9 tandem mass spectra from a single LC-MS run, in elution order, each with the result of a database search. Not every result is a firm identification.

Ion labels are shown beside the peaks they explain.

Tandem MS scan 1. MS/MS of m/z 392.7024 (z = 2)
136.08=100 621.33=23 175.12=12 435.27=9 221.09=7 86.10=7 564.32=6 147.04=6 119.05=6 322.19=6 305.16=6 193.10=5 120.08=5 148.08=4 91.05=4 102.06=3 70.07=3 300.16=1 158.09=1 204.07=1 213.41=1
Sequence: no confident match
Measured neutral mass: 783.390 Da

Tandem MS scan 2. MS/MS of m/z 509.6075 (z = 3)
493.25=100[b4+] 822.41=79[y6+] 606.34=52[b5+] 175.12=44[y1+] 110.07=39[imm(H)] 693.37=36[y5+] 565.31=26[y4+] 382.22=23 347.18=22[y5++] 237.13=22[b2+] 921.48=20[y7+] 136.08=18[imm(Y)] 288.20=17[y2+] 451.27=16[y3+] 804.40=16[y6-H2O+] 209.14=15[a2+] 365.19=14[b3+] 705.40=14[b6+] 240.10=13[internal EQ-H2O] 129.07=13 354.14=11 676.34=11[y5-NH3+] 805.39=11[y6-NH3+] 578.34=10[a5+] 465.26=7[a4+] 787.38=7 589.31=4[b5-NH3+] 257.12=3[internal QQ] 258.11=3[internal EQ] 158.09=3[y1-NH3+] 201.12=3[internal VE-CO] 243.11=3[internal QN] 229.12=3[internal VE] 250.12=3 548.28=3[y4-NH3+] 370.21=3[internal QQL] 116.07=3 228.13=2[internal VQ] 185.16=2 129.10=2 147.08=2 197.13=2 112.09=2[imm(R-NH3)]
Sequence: HVQQLVEQNYLR
Confidence in the match: firm
Measured neutral mass: 1525.801 Da
Residues whose order the peaks leave open: H1-V2

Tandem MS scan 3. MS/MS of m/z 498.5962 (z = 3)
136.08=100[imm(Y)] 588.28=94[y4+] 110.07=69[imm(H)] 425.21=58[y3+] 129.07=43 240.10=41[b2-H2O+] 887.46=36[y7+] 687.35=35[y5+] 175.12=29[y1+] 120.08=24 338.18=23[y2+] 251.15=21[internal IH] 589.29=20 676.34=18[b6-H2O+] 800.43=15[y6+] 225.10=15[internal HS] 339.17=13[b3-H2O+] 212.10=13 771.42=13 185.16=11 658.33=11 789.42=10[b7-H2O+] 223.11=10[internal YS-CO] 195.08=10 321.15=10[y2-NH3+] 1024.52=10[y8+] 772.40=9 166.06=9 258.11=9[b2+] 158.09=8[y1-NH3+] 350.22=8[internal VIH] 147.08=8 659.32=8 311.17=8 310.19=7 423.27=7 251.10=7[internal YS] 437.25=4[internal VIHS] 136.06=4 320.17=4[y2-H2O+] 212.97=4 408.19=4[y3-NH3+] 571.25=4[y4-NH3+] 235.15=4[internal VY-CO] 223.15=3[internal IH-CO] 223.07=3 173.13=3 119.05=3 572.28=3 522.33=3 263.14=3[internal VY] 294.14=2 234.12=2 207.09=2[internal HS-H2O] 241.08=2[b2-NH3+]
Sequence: EQVIHSLVYSYR
Confidence in the match: firm
Measured neutral mass: 1492.767 Da
Residues whose order the peaks leave open: E1-Q2, V3-I4

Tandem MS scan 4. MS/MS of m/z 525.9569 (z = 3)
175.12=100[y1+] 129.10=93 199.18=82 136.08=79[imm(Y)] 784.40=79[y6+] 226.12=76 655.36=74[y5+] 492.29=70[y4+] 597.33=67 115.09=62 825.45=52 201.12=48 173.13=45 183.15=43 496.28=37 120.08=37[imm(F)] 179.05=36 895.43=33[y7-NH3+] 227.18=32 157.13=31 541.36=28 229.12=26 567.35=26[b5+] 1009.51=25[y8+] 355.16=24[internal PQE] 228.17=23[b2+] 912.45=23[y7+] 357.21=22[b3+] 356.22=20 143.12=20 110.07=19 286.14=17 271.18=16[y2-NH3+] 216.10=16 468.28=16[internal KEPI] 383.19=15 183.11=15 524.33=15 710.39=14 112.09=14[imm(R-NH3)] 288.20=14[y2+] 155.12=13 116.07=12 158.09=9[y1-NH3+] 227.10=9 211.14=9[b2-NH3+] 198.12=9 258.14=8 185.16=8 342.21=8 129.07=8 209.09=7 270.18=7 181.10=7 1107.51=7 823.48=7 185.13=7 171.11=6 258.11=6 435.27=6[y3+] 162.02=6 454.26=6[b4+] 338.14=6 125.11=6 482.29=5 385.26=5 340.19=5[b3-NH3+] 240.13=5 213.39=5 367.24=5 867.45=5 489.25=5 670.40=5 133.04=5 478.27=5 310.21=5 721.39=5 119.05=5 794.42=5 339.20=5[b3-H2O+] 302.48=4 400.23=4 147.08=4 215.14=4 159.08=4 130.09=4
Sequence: VKEPIPQEYGFLR
Confidence in the match: firm
Measured neutral mass: 1574.849 Da
Residues whose order the peaks leave open: V1-K2

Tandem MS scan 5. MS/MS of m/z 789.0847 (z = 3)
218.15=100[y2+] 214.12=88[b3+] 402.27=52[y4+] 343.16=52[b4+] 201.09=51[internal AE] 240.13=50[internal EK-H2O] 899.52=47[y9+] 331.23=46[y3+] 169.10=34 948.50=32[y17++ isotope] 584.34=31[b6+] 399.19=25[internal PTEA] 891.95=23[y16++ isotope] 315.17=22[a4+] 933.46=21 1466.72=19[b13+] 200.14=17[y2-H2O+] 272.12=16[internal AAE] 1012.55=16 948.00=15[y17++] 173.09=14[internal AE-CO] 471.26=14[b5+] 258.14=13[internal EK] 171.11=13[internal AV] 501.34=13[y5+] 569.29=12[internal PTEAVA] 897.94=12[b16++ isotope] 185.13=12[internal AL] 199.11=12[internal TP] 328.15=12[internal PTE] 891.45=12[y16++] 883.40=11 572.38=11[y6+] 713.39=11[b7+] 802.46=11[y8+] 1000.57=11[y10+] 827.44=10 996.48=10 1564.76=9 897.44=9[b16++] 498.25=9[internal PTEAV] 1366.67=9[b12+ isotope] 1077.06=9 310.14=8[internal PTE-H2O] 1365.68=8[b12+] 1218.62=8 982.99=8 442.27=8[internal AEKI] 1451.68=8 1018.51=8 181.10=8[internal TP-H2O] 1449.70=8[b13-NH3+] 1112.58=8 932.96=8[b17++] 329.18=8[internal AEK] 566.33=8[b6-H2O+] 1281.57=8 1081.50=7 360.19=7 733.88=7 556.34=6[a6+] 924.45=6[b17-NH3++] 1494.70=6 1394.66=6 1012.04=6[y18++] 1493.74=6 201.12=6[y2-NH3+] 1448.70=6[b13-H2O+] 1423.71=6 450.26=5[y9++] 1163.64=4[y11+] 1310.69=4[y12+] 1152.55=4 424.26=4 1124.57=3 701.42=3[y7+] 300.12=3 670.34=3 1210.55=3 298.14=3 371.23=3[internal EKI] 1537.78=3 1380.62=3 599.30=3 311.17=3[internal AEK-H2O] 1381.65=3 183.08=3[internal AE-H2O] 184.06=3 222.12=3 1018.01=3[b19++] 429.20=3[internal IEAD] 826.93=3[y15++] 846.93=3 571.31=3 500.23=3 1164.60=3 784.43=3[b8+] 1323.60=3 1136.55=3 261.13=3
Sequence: AAAEKIEADRFYTPTEAVALAK
Confidence in the match: firm
Measured neutral mass: 2364.232 Da
Residues whose order the peaks leave open: D9-R10, A21-K22

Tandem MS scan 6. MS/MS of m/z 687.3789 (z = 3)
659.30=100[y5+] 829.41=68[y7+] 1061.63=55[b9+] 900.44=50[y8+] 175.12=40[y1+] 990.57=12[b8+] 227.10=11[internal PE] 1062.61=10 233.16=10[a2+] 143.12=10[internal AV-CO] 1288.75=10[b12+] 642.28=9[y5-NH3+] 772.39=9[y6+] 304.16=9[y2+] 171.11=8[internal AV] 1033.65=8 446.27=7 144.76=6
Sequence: LFYRPLLSAVAGLPEEER
Confidence in the match: good
Measured neutral mass: 2059.115 Da
Residues whose order the peaks leave open: L1-S8, P14-E16

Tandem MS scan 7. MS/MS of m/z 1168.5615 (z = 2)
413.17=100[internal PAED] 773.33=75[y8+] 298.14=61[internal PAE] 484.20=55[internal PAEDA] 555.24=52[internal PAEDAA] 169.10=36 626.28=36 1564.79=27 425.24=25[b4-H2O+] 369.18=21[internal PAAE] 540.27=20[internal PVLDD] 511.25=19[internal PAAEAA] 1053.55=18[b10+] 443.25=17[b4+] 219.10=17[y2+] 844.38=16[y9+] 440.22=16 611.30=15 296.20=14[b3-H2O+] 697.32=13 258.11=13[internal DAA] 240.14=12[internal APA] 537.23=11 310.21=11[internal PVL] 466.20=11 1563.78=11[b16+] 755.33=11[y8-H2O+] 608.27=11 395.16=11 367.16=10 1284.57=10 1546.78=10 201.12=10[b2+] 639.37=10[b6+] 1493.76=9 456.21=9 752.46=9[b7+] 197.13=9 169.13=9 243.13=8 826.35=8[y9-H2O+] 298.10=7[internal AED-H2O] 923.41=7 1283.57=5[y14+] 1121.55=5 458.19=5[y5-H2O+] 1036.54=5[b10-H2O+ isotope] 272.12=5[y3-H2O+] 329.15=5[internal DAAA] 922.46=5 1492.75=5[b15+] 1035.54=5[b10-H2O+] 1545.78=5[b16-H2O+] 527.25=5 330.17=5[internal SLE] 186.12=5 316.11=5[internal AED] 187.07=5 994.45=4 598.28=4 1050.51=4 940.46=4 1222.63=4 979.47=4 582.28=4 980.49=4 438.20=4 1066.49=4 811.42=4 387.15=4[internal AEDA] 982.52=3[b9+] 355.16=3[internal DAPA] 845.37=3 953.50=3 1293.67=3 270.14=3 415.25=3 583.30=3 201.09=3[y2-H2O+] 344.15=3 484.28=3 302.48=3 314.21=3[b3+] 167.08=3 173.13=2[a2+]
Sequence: LSLEPVLDDAPAAEAAPAEDAAAE
Confidence in the match: good
Measured neutral mass: 2335.108 Da
Residues whose order the peaks leave open: L1-S2, P5-V6, P11-A15, P17-A22, A23-E24

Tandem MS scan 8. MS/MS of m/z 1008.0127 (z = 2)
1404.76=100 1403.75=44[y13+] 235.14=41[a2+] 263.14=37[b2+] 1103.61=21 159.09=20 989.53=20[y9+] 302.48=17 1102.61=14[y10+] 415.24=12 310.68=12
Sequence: VYSFDPGFIETASALIER
Confidence in the match: tentative
Measured neutral mass: 2014.011 Da

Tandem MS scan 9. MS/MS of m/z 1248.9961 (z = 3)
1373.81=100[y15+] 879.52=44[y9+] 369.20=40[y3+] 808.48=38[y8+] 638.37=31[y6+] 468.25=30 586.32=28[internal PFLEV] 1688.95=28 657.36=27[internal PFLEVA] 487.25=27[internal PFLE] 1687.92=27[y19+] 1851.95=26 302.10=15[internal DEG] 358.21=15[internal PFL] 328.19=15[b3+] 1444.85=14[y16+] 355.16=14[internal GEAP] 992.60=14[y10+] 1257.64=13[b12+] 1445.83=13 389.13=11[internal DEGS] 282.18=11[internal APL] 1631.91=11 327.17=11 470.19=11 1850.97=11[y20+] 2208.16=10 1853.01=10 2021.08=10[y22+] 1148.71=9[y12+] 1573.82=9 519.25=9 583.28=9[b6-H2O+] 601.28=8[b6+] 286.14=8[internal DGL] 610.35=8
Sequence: VLDEGSPFLEVAPLAADGLYGGEAPGAGVIAGIGLVHGR
Confidence in the match: good
Measured neutral mass: 3743.966 Da
Residues whose order the peaks leave open: V1-D3, E4-S6, P7-A12, P13-D17, G18-L19, G21-E23, P25-A27, G28-V29, G32-I33, G34-V36, H37-R39

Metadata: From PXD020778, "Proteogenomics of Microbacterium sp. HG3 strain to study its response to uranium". The sample under study is from Microbacterium sp. Sample conditions: strain: HG3. Digest: trypsin. The measurements were made on Q Exactive HF.